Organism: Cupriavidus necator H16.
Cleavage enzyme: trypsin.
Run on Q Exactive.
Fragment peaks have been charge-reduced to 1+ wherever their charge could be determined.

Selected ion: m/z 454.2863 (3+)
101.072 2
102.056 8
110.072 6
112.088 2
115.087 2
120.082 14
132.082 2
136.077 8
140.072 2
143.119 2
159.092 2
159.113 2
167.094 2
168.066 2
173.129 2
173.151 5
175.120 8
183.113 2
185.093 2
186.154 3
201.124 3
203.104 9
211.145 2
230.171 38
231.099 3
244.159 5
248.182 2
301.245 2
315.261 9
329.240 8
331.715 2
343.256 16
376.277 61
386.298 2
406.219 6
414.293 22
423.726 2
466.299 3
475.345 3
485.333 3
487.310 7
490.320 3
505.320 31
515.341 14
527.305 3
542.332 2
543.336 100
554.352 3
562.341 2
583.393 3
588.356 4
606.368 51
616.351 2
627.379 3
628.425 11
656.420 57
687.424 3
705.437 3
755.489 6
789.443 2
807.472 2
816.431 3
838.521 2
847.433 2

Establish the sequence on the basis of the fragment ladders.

The precursor ion at m/z 454.2863 carries charge 3+, so its neutral mass is 1359.837 Da.

y series, read from the C-terminus, beginning at water plus a proton (19.018):
y1 376.277: +357.259 = K(+229.16)
y2 505.320: +129.043 = E
y3 606.368: +101.048 = T
y4 705.437: +99.069 = V
End of the y ladder to MH+: 655.41 = residues not identified by this step

Stepping through the b ions from the N-terminus, beginning from a proton (1.007):
b1 343.256: +342.249 = L/I with the terminal +229.16
b2 414.293: +71.037 = A
b3 543.336: +129.043 = E
b4 656.420: +113.084 = L/I
b5 755.489: +99.069 = V
Last b ion to MH+ minus water: 587.34 = residues not identified by this step

The peptide in the match is (+229.16)-IAELVTEK(+229.16), at 1359.838 Da by calculation. These steps cannot tell L from I.

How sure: 0.99
Annotation: y1+ = 376.277 | y2+ = 505.320 | y3+ = 606.368 | y4+ = 705.437 | b1+ = 343.256 | b2+ = 414.293 | b3+ = 543.336 | b4+ = 656.420 | b5+ = 755.489 | y2-H2O+ = 487.310 | y2-H2O++ = 244.159 | y3-H2O+ = 588.356 | y4-H2O+ = 687.424 | b6-H2O+ = 838.521 | a1+ = 315.261 | a2+ = 386.298 | a3+ = 515.341 | a4+ = 628.425 | internal-VT-CO = 173.129 | internal-VT-H2O = 183.113 | internal-VT = 201.124 | internal-TE-CO = 203.104 | internal-TE = 231.099 | immonium E = 102.056 | tag ion = 230.171